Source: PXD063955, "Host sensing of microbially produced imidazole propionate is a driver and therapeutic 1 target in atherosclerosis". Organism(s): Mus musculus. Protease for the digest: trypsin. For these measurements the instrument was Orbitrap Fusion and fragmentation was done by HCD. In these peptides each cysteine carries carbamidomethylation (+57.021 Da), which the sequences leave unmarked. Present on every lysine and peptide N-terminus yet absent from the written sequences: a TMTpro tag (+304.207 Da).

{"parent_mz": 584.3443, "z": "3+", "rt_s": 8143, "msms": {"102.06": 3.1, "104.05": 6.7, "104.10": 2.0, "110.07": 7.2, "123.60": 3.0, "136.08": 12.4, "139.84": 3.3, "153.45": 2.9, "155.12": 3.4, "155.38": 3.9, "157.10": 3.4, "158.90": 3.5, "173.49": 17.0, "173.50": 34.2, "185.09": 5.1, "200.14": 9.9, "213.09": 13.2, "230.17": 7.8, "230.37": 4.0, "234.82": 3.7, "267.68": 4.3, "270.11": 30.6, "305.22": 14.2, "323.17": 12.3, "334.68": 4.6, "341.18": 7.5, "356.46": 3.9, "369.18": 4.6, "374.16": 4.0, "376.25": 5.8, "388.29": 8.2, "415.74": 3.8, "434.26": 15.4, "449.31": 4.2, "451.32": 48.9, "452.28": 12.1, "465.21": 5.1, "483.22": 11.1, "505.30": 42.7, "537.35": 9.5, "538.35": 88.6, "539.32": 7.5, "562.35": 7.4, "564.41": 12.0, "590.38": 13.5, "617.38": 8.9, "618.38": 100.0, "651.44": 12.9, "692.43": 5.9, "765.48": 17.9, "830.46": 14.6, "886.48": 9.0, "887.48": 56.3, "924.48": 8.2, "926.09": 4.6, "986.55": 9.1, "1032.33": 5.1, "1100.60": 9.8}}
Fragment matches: 451.32 = y1; 538.35 = y2; 651.44 = y3; 765.48 = y4; 434.26 = b1; 505.30 = b2; 618.38 = b3; 830.46 = b5; 887.48 = b6; 986.55 = b7; 1100.60 = b8; 452.28 = y6-H2O 2+; 590.38 = a3; 157.10 = int(GV); 185.09 = int(PD-CO); 213.09 = int(PD); 270.11 = int(PDG); 369.18 = int(PDGV); 483.22 = int(PDGVN); 102.06 = immonium E; 305.22 = cleaved tag
Ranking:
- EALPDGVNISK: 0.99
Elemental formula: C65[13C]14H133N15[15N]4O24
Theoretical neutral mass: 1750.0122 Da
Mass error: -0.6 ppm
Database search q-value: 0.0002
Source protein: DNA polymerase epsilon subunit 3 (Pole3, Q9JKP7)
Residues: 21-31
Neutral mass: 1750.011 Da